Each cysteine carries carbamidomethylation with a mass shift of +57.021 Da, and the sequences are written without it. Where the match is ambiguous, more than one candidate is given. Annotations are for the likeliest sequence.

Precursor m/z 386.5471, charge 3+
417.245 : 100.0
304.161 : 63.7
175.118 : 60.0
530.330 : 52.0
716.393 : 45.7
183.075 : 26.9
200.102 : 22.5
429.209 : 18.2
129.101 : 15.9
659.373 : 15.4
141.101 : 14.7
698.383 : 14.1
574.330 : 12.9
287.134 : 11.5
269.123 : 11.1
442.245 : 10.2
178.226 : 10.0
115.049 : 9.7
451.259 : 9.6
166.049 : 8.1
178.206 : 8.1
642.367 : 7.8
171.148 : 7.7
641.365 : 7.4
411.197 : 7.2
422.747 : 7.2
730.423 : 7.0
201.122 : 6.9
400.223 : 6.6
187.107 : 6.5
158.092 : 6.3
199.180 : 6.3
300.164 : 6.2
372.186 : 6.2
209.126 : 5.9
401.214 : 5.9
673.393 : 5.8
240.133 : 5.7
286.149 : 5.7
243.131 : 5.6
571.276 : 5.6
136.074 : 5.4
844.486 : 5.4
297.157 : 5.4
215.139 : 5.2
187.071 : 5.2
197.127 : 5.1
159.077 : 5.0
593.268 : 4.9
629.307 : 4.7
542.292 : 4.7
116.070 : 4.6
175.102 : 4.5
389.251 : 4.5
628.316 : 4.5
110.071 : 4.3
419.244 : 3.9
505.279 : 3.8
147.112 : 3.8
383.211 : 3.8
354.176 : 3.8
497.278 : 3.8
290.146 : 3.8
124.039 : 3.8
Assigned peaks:
m/z 175.12: y1
m/z 304.16: y2
m/z 417.25: y3
m/z 209.13: y3^2+
m/z 530.33: y4
m/z 659.37: y5
m/z 716.39: y6
m/z 200.10: b2
m/z 442.25: b3
m/z 158.09: y1-NH3
m/z 286.15: y2-H2O
m/z 287.13: y2-NH3
m/z 400.22: y3-NH3
m/z 641.37: y5-H2O
m/z 698.38: y6-H2O
m/z 183.08: b2-NH3
m/z 159.08: internal GE-CO
m/z 187.07: internal GE
m/z 215.14: internal EL-CO
m/z 243.13: internal EL
m/z 411.20: internal K[+114.0429]GE-H2O
m/z 429.21: internal K[+114.0429]GE
m/z 542.29: internal K[+114.0429]GEL
Best match: AQK[+114.0429]GELLER
Est. probability: 99%
Modifications: a diglycine remnant of ubiquitin on K3 | Error: -0.5 ppm | Protein: Centromere/kinetochore protein zw10 homolog (ZW10, O43264) | Location: 595-603 | Measured neutral mass: 1156.619 Da

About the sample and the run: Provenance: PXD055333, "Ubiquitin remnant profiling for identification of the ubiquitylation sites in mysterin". Source organism: Homo sapiens. Sample details: strain: HEK293T; material: cells; genotype: mysterin wild type overexpression; extract: K-ε-GG ubiquitin remnant peptide enrichment. The digestion used trypsin. The mass spectrometer used was Orbitrap Fusion Lumos, with HCD as the fragmentation method.